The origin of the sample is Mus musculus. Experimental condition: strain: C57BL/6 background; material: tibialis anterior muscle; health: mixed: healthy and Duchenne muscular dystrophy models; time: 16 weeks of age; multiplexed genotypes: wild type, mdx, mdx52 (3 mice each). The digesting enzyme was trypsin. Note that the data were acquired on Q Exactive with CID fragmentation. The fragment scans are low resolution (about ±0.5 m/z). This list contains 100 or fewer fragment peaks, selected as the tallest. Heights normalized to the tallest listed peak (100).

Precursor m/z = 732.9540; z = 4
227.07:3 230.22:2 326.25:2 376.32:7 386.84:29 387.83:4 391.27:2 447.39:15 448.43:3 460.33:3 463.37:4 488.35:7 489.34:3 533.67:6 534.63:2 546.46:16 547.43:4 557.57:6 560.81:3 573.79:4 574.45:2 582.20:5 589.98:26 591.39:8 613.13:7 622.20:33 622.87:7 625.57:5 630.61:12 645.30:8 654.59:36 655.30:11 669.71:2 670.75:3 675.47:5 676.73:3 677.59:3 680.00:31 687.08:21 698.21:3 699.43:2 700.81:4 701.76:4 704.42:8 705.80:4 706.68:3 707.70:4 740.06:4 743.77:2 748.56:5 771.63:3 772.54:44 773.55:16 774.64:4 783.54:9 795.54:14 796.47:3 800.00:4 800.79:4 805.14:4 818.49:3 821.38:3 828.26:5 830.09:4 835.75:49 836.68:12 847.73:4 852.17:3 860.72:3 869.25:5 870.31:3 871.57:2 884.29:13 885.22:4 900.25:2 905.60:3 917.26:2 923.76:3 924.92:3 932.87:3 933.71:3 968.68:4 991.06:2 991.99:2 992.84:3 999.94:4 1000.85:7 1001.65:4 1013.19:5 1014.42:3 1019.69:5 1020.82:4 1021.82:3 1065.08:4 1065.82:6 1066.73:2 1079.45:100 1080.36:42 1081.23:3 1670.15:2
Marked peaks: 376.32 = y1; 386.84 = y5²⁺; 447.39 = y2; 448.43 = y2 13C; 546.46 = y3; 547.43 = y3 13C; 589.98 = b10³⁺; 622.20 = b11³⁺; 630.61 = y10²⁺; 654.59 = b12³⁺; 675.47 = y4; 687.08 = b13³⁺; 772.54 = y5; 773.55 = y5 13C; 835.75 = b9²⁺; 871.57 = y6; 884.29 = b10²⁺; 932.87 = b11²⁺; 968.68 = y7; 1065.82 = y8; 1066.73 = y8 13C; 1079.45 = b14²⁺; 1670.15 = b9
Best candidate: (tmt)-VVTK(tmt)PK(tmt)EEAPPPPVPEVAK(tmt) (near certain, 99%)
PTMs: a TMT 6/10/11-plex tag on the N-terminus, a TMT 6/10/11-plex tag on K4, a TMT 6/10/11-plex tag on K6 and a TMT 6/10/11-plex tag on K19 | Precursor error: -0.1 ppm | Explained intensity: 53% | Bond coverage: 10 of 18 | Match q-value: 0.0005 | Protein: Titin (Ttn, E9Q8N1) | Location: 8990-9008 | Order not fixed by the main ion series: V1-A9